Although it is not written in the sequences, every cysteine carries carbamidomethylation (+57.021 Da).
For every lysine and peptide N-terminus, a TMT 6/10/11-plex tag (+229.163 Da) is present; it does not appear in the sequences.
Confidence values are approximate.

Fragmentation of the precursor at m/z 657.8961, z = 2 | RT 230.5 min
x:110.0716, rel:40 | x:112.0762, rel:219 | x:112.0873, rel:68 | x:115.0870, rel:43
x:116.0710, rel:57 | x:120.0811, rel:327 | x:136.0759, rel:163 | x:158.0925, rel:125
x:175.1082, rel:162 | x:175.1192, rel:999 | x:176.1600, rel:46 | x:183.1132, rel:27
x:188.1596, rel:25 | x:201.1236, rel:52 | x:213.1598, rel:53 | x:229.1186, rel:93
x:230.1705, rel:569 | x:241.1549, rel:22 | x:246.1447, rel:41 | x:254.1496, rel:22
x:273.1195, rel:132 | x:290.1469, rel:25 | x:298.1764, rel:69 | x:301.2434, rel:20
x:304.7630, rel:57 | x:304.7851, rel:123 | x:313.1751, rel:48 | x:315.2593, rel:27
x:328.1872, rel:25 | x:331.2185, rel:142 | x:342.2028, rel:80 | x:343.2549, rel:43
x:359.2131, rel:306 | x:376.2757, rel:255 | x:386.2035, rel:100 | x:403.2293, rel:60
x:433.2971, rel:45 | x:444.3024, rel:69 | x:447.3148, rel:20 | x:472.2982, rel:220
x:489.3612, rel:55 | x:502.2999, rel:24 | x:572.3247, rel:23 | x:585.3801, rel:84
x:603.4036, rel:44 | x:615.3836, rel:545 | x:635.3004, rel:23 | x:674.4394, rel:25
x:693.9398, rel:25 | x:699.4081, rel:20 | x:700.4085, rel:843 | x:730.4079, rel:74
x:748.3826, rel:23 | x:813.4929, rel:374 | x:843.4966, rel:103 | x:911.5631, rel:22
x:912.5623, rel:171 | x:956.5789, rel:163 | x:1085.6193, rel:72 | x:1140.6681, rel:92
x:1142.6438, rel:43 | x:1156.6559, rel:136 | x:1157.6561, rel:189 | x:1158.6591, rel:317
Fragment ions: y1 +R 175.1192, y2 +D 290.1469, y3 +L 403.2293, y4 +V 502.2999, y5 +L 615.3836, y6 +D 730.4079, y7 +I 843.4966, y8 +L 956.5789, b1 +E 359.2131, b2 +L 472.2982, b3 +I 585.3801, b4 +D 700.4085, b5 +L 813.4929, b6 +V 912.5623, b8 +LD 1140.6681, y1-NH3 158.0925, y2-NH3 273.1195, y3-NH3 386.2035, a1 331.2185, a2 444.3024, internal-ID-CO 201.1236, internal-LV 213.1598, internal-ID 229.1186, internal-DLV 328.1872, internal-LID 342.2028, immonium R-NH3 112.0873, intact tag 230.1705
Peptide call: ELIDLVLDR
Probability: 99%
Competing matches: none in contention
Calculated monoisotopic mass: 1313.7758 Da
Error: +1.4 ppm
Bonds covered: 8 of 8
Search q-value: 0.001
Neutral mass: 1313.778 Da

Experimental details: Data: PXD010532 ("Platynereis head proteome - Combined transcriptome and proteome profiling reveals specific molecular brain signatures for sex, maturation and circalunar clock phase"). Sample origin: Platynereis dumerilii. Sample details: material: head; time: immature; mixed in run: new moon and free-running full moon, immature heads. Protein cleavage by trypsin. These are HCD spectra acquired on Q Exactive.